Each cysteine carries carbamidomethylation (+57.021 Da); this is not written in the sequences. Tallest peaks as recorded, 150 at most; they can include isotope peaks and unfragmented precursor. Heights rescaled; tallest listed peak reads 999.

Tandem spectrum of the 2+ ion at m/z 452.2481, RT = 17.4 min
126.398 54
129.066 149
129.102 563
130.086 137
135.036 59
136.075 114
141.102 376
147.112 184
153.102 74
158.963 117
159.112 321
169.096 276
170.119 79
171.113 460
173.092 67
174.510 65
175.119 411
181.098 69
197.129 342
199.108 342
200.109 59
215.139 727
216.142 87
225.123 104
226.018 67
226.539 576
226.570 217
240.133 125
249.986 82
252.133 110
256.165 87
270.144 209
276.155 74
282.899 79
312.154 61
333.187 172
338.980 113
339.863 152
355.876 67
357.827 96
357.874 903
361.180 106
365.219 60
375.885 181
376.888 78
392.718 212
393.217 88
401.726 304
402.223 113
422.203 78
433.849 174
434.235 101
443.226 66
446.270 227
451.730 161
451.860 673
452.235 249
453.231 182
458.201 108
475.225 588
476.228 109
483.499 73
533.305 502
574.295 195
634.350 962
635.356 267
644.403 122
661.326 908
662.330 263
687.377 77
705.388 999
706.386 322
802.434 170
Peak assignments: 175.119 -> y1, 333.187 -> y3, 446.270 -> y4, 533.305 -> y5, 634.350 -> y6, 705.388 -> y7, 802.434 -> y8, 401.726 -> y8^2, 199.108 -> b2, 270.144 -> b3, 687.377 -> y7-H2O, 392.718 -> y8-H2O^2, 181.098 -> b2-H2O, 252.133 -> b3-H2O, 171.113 -> a2, 200.109 -> b2+i, 393.217 -> y8-H2O^2+i, 402.223 -> y8^2+i, 635.356 -> y6+i, 706.386 -> y7+i
Ranking:
1. TPATSLASR (prob. 0.99)
Precursor error: -0.6 ppm
Explained intensity: 35%
From protein: Peptidase M20 dimerisation domain-containing protein (FOMPIDRAFT_1165018, S8E1F0)
Protein positions: 757-765
Neutral mass: 902.482 Da

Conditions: The biological source of the sample is Fomitopsis pinicola. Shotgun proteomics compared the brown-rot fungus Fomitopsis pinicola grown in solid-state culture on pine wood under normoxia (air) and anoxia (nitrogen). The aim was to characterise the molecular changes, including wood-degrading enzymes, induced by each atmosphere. Enzyme: trypsin. Acquisition instrument: Orbitrap Exploris 480.